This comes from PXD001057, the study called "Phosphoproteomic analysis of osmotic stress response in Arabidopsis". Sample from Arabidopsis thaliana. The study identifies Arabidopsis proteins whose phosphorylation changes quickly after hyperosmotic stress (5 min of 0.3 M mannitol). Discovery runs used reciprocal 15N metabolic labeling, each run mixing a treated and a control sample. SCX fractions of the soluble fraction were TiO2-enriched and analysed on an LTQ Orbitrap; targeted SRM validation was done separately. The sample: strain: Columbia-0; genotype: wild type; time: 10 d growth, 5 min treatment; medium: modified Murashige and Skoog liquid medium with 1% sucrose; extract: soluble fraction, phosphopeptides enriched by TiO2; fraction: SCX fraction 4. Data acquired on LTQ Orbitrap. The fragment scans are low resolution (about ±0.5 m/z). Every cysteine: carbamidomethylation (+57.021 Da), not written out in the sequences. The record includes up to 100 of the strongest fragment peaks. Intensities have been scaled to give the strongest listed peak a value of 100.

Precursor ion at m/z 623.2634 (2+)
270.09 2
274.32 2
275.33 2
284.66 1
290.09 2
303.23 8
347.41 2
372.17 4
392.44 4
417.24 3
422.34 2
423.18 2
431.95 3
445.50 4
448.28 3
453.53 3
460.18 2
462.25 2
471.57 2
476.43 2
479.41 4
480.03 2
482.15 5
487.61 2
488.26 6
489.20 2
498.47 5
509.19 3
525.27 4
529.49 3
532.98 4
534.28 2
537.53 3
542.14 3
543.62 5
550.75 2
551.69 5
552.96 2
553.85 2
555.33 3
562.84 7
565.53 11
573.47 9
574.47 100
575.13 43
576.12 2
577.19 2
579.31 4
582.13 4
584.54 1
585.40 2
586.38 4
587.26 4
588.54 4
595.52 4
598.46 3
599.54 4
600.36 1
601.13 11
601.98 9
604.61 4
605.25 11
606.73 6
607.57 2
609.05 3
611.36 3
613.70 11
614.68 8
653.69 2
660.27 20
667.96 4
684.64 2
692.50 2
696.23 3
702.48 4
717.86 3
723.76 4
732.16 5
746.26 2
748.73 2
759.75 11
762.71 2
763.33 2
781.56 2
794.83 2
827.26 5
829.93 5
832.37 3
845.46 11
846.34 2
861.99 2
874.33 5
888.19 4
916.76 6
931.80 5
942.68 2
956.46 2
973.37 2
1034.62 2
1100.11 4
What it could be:
1) S[Phospho]FGDVN[Deamidated]EIGAR, probability 98%
Modifications: phosphorylation on S1 and deamidation on N6
Formula: C49H77N14O22P
Calculated monoisotopic mass: 1244.5074 Da
Mass error: +3.9 ppm
Cleavages seen: 3 of 10
From protein: Probable clathrin assembly protein At4g32285 (At4g32285, Q8S9J8)
Residues: 207-217
Species: Arabidopsis thaliana
Stretches of unproven order: S1-G3, D4-V5, N6-I8, G9-R11
What each peak is: 574.47 (prec-H3PO4++), 660.27 (y6+), 845.46 (b8-H3PO4+), 303.23 (y3+), 488.26 (b5-H3PO4+), 874.33 (y8+), 732.16 (b7-H3PO4+), 372.17 (b3+), 489.20 (b5-H3PO4+ isotope), 973.37 (b10-H3PO4+), 846.34 (b8-H3PO4+ isotope)